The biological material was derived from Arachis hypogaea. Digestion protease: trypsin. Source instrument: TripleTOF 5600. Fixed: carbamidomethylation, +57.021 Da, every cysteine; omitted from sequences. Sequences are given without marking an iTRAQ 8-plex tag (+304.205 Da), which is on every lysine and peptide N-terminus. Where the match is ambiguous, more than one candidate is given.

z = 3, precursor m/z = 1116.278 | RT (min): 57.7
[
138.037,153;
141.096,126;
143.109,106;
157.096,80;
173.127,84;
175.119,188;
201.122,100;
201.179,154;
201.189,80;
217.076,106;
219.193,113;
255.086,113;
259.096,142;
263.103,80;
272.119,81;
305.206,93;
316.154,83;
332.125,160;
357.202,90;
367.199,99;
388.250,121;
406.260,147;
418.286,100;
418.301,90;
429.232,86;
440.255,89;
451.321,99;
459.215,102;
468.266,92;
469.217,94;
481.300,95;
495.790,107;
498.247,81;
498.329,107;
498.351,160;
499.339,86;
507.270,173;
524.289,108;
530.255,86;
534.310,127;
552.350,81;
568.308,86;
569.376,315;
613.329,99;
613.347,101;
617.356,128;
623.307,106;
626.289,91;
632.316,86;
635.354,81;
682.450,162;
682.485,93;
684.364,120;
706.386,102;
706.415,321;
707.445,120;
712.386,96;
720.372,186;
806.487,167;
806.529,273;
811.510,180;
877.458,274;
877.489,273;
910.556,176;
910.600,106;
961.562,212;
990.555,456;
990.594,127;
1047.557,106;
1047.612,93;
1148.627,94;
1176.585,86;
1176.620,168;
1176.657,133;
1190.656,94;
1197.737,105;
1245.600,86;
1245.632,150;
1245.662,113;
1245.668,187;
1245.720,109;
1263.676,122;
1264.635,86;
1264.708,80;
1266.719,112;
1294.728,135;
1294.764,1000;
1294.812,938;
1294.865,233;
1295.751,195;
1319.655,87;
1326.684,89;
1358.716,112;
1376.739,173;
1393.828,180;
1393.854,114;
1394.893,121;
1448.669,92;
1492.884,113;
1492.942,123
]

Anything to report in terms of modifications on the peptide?
Modifications to report: none.

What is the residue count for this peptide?
29 residues long.

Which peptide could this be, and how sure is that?
TQTAGNLGESIFDSEVVPSSLVEIAPILR
Confidence: 99%
Not ruled out: none found

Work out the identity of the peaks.
| m/z | ion |
|---|---|
| 175.119 | y1 |
| 406.260 | b1 |
| 429.232 | int. SLVE |
| 534.310 | b2 |
| 552.350 | y5-NH3 |
| 569.376 | y5 |
| 617.356 | b3-H2O |
| 635.354 | b3 |
| 682.450 | y6 |
| 706.415 | b4 |
| 811.510 | y7 |
| 877.458 | b6 |
| 910.556 | y8 |
| 990.555 | b7 |
| 1047.557 | b8 |
| 1148.627 | a9 |
| 1176.620 | b9 |
| 1197.737 | y11 |
| 1245.632 | b10-H2O |
| 1294.764 | y12 |
| 1358.716 | b11-H2O |
| 1376.739 | b11 |
| 1393.854 | y13 |
| 1492.884 | y14 |

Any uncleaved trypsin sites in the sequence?
No, none.

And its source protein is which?
1,3-beta-glucan synthase (Ahy_A04g017064, A0A445D9U5), residues 20 to 48.

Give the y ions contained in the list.
y1, y5, y6, y7, y8, y11, y12, y13 and y14.